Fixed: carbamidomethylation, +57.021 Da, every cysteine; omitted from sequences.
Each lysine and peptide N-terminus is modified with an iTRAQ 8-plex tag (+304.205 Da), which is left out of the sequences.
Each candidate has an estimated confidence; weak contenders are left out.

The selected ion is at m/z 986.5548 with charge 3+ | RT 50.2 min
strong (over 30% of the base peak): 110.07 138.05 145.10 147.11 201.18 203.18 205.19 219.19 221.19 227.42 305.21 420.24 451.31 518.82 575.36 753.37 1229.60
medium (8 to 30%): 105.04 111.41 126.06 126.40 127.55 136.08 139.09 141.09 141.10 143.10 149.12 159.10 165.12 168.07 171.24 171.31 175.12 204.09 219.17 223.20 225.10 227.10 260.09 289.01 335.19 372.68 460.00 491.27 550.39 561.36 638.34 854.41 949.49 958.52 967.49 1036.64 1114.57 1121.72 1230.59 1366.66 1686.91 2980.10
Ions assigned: 451.31 (y1 +K), 550.39 (y2 +V), 420.24 (b1 +D), 491.27 (b2 +A), 638.34 (b3 +F), 753.37 (b4 +D), 854.41 (b5 +T), 967.49 (b6 +L), 1114.57 (b7 +F), 1229.60 (b8 +D), 1366.66 (b9 +H), 949.49 (b6-H2O), 110.07 (immonium H)
Hits:
#1 DAFDTLFDHAPDKLNVVK [confident]
Error: -0.0 ppm
Backbone bonds with an ion: 11 of 17
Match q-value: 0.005
From protein: Parvin alpha (PARVA, A0A8C2RYK6)
Residues: 288-305
Species: Capra hircus
Neutral mass: 2956.643 Da
Residues the ladder does not order: A10-V16

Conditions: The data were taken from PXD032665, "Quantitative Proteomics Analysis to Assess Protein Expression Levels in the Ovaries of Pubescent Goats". In terms of species, the sample is from Capra hircus. Proteolysis was carried out with trypsin. Mass spectrometer used: Q Exactive HF.